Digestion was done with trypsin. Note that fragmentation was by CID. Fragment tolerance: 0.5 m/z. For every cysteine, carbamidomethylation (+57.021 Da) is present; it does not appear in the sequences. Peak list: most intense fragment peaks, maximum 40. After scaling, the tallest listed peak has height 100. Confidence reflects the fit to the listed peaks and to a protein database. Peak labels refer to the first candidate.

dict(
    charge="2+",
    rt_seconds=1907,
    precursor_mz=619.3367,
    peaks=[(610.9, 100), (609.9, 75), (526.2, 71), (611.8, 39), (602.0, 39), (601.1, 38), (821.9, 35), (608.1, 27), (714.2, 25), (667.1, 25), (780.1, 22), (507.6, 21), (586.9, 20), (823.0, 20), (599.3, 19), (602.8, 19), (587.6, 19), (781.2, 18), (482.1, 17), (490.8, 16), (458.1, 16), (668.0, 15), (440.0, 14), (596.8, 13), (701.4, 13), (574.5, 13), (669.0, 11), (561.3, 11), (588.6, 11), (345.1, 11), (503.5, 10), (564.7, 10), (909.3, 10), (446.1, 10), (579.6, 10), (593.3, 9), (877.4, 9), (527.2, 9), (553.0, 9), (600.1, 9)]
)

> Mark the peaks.
y3 (345.1); y4 (482.1); y6 (667.1); y7 (780.1); y8 (909.3); y9 2+ (490.8); y10 2+ (526.2); b5 (458.1); b5-H2O (440.0); b6-H2O (553.0); precursor-H2O 2+ (609.9)

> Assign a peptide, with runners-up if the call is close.
SVAAELGQHGIR (99%)